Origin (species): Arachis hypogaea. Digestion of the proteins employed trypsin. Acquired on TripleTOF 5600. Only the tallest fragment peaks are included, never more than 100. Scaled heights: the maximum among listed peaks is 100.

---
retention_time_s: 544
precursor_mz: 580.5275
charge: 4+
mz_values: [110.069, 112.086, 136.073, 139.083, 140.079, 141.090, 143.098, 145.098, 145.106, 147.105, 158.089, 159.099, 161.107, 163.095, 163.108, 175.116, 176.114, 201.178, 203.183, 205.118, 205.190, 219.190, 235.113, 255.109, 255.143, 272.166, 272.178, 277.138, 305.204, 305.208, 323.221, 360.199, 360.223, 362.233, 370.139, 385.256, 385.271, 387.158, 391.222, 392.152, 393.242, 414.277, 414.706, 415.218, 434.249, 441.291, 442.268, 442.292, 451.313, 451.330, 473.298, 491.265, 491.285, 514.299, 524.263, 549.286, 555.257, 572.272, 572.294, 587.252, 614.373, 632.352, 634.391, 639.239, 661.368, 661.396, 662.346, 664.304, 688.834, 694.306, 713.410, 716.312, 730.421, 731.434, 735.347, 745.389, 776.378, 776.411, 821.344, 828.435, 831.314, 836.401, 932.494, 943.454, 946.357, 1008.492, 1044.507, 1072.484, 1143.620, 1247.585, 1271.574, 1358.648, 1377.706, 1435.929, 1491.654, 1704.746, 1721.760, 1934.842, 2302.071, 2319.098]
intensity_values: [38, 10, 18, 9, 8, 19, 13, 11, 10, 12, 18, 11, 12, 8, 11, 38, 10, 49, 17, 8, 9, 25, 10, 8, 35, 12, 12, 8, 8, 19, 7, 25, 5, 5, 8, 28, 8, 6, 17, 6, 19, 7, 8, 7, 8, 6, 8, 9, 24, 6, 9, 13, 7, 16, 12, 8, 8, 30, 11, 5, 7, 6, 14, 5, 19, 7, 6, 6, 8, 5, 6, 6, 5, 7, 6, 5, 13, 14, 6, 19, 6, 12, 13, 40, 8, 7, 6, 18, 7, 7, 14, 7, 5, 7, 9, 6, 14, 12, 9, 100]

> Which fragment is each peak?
[(2319.10, "prec"), (943.45, "b5"), (110.07, "immonium H"), (175.12, "y1"), (255.14, "y2-NH3"), (572.27, "b7++"), (385.26, "y3"), (661.37, "y5"), (828.44, "b4"), (1072.48, "b6"), (514.30, "y4"), (932.49, "y7"), (524.26, "y8++"), (1934.84, "b13"), (112.09, "immonium R-NH3"), (1491.65, "y12"), (688.83, "y11++"), (442.27, "b1"), (414.28, "a1"), (1247.59, "y10"), (1358.65, "y11-H2O"), (1044.51, "a6"), (713.41, "b3"), (821.34, "b11-NH3++"), (694.31, "b9++")]

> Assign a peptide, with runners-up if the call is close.
(itraq8)-HRDDDEAEDRDFELPR
Confidence: 0.99

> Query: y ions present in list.
y1, y3, y4, y5, y7, y8, y10, y11 and y12.

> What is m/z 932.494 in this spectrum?
m/z 932.494 is y7: the last 7 residues (RDFELPR), charge 1+.